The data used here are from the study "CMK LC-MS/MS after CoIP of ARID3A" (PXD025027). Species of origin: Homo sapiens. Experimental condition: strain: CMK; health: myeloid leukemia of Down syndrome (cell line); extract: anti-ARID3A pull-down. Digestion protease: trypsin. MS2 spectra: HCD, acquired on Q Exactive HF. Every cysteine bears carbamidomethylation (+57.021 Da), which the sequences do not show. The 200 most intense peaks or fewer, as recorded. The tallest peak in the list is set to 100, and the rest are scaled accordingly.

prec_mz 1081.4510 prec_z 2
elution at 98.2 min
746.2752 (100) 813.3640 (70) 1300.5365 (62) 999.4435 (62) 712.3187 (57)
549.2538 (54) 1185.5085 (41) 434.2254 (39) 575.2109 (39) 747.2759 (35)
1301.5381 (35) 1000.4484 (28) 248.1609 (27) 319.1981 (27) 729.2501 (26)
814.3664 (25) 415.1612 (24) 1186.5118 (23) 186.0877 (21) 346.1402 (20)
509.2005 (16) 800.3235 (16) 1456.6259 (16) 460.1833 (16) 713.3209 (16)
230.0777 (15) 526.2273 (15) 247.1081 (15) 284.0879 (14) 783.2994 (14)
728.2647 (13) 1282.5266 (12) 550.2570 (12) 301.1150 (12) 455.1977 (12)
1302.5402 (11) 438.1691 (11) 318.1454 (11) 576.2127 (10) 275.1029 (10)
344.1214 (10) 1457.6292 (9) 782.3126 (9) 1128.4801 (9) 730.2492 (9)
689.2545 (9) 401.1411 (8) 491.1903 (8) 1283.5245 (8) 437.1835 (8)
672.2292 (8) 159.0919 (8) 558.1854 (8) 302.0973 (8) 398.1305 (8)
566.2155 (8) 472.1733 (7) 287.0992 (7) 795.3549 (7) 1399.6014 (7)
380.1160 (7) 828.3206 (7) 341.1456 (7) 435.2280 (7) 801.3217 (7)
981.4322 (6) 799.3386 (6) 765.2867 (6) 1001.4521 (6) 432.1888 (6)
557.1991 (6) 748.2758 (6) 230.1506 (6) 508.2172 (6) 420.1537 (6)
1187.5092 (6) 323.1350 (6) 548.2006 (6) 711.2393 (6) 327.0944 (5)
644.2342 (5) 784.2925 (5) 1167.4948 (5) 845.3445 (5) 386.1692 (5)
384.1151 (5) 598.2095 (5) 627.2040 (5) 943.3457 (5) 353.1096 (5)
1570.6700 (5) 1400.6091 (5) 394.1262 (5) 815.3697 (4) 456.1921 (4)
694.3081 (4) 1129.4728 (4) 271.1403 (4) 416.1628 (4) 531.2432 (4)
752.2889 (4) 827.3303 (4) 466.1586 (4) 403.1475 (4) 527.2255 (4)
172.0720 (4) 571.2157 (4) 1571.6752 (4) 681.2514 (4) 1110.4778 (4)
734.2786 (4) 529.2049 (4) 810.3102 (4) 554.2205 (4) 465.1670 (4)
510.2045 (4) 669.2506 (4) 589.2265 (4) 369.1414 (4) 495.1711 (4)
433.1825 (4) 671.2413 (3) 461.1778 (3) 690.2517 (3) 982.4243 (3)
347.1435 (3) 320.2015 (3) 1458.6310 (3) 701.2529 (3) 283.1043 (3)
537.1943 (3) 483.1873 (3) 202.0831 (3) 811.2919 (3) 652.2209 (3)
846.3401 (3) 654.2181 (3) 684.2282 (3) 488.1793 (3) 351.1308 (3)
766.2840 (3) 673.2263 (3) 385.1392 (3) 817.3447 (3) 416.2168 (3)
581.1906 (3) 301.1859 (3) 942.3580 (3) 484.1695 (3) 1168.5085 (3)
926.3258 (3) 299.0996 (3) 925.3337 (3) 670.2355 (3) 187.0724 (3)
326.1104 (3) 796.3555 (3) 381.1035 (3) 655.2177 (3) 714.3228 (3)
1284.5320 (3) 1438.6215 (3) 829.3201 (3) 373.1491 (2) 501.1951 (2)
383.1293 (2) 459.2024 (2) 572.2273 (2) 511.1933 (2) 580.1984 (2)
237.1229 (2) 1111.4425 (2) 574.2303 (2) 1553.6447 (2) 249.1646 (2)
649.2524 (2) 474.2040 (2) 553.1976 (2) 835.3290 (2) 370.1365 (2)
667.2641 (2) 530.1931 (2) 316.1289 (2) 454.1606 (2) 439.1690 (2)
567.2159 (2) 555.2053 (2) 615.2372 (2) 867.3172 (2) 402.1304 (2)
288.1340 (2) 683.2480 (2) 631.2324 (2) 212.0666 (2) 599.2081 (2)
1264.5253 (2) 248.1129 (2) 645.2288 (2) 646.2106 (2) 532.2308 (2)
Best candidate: QYANDNGVDGEWTYDDATK (99%)
Modified residues: none
Precursor error: +0.1 ppm
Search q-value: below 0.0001
Protein: Immunoglobulin G-binding protein G (spg, P06654)
Location: 258-276
Protein's organism: Streptococcus sp.
Peak identities: 159.0919 -> Imm-W, 172.0720 -> internal NG, 186.0877 -> internal AN, 187.0724 -> internal GE, 202.0831 -> internal ND-CO, 230.0777 -> internal ND, 230.1506 -> y2-H2O, 248.1609 -> y2, 249.1646 -> y2 iso1, 271.1403 -> internal NGV, 275.1029 -> b2-NH3, 284.0879 -> internal DGE-H2O, 287.0992 -> internal DNG, 288.1340 -> internal WT, 301.1150 -> internal AND, 301.1859 -> y3-H2O, 302.0973 -> internal DGE, 316.1289 -> internal EW, 319.1981 -> y3, 320.2015 -> y3 iso1, 344.1214 -> internal NDN, 346.1402 -> b3-NH3, 347.1435 -> b3-NH3 iso1, 373.1491 -> internal GEW, 386.1692 -> internal DNGV, 394.1262 -> internal YDD, 401.1411 -> internal NDNG, 403.1475 -> internal DDAT, 415.1612 -> internal ANDN, 416.1628 -> internal ANDN iso1, 416.2168 -> y4-H2O, 434.2254 -> y4, 435.2280 -> y4 iso1, 459.2024 -> b4-H2O, 460.1833 -> b4-NH3, 488.1793 -> internal DGEW, 495.1711 -> internal TYDD, 531.2432 -> y5-H2O, 532.2308 -> y5-NH3, 549.2538 -> y5, 550.2570 -> y5 iso1, 574.2303 -> b5-H2O, 575.2109 -> b5-NH3, 576.2127 -> b5-NH3 iso1, 689.2545 -> b6-NH3, 690.2517 -> b6-NH3 iso1, 694.3081 -> y6-H2O, 712.3187 -> y6, 713.3209 -> y6 iso1, 714.3228 -> y6 iso2, 746.2752 -> b7-NH3, 747.2759 -> b7-NH3 iso1, 748.2758 -> b7-NH3 iso2, 795.3549 -> y7-H2O, 796.3555 -> y7-H2O iso1, 813.3640 -> y7, 814.3664 -> y7 iso1, 815.3697 -> y7 iso2, 845.3445 -> b8-NH3, 846.3401 -> b8-NH3 iso1, 981.4322 -> y8-H2O, 999.4435 -> y8, 1000.4484 -> y8 iso1, 1001.4521 -> y8 iso2, 1110.4778 -> y9-H2O, 1128.4801 -> y9, 1167.4948 -> y10-H2O, 1185.5085 -> y10, 1186.5118 -> y10 iso1, 1187.5092 -> y10 iso2, 1282.5266 -> y11-H2O, 1283.5245 -> y11-H2O iso1, 1284.5320 -> y11-H2O iso2, 1300.5365 -> y11, 1301.5381 -> y11 iso1, 1302.5402 -> y11 iso2, 1399.6014 -> y12, 1400.6091 -> y12 iso1, 1438.6215 -> y13-H2O, 1456.6259 -> y13, 1457.6292 -> y13 iso1, 1458.6310 -> y13 iso2, 1553.6447 -> y14-NH3, 1570.6700 -> y14, 1571.6752 -> y14 iso1